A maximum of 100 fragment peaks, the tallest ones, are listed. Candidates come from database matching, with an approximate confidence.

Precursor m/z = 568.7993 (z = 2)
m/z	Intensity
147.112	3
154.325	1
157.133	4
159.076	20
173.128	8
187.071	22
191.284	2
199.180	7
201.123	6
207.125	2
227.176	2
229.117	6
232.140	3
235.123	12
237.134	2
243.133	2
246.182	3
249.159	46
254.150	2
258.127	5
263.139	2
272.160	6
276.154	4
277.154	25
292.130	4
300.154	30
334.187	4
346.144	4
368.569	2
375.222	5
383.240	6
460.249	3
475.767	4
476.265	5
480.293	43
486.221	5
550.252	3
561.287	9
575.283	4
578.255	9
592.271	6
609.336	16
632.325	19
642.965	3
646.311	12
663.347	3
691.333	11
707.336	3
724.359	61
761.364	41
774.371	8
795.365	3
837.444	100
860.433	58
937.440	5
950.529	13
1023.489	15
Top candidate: DAILDEPHVK (confidence 0.99)
Monoisotopic mass: 1135.5873 Da
Explained intensity: 50%
Cleavages seen: 8 of 9
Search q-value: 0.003
Stretches of unproven order: D1-A2
Peak identities: 147.112 is y1+, 159.076 is a2+, 187.071 is b2+, 199.180 is IL-CO internal, 201.123 is LD-CO internal, 227.176 is IL internal, 229.117 is LD internal, 237.134 is HV internal, 246.182 is y2+, 272.160 is a3+, 300.154 is b3+, 334.187 is PHV internal, 383.240 is y3+, 475.767 is y8++, 480.293 is y4+, 609.336 is y5+, 707.336 is y6-NH3+, 724.359 is y6+, 837.444 is y7+, 950.529 is y8+

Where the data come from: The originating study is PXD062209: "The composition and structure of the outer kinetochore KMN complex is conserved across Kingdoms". The material is from Arabidopsis thaliana. Experimental condition: material: cell suspension culture; extract: GSrhino affinity purification, on-bead digest. Enzyme used for proteolysis: trypsin. Spectra were acquired on Q Exactive.